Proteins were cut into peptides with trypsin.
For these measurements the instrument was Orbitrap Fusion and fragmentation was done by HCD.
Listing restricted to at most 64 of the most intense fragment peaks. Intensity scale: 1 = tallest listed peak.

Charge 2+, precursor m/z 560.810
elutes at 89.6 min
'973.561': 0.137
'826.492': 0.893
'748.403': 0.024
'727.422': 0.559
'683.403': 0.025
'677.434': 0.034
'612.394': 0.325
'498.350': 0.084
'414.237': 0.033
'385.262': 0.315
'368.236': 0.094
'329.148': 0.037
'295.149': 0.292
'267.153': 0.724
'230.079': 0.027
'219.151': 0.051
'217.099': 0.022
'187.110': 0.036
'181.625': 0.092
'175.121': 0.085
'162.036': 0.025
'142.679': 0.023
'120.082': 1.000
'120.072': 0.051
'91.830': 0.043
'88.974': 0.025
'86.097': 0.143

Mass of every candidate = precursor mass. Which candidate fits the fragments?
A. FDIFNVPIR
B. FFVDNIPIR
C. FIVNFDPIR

Select B (FFVDNIPIR). The b and y ions that match come to 3 for A, 8 for B and 3 for C.

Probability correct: 0.99
Peak identities:
Imm-L/I	86.097
Imm-F	120.082
y1	175.121
DN internal	230.079
a2	267.153
b2	295.149
y3-NH3	368.236
y3	385.262
y4	498.350
y5	612.394
y6	727.422
y7	826.492
y8	973.561